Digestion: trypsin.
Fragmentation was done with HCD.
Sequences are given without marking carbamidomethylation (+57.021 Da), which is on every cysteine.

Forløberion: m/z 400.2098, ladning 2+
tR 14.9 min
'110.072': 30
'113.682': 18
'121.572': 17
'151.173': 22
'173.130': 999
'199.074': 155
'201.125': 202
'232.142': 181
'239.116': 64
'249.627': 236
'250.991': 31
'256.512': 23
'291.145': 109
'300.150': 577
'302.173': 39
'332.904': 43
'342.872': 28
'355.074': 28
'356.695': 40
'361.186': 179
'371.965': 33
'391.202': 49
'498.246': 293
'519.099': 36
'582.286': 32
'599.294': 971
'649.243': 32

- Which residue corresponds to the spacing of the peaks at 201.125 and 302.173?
  Observed difference: 101.048. Matching residue: threonine (T). Residue mass: 101.048.

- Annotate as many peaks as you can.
  y2 +GR	232.142
y3 +E	361.186
y4 +H	498.246
y4++	249.627
y5 +T	599.294
y5++	300.150
y6++ +I	356.695
b2 +SI	201.125
b3 +T	302.173
y5-H2O++	291.145
a2	173.130
prec-H2O++	391.202
internal-TH	239.116
imm H	110.072

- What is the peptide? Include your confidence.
  SITHEGR
ID confidence: 0.98
Not ruled out: none in contention

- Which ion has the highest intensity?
  Ion a2 is the peak at m/z 173.130: the first 2 residues (SI), charge 1+, minus CO.

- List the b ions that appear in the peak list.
  b2 and b3.

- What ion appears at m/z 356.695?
  For m/z 356.695, the assignment is y6++: the last 6 residues (ITHEGR), charge 2+.

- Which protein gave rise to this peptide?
  Zinc phosphodiesterase ELAC protein 2 (ELAC2, Q9BQ52), residues 283 to 289.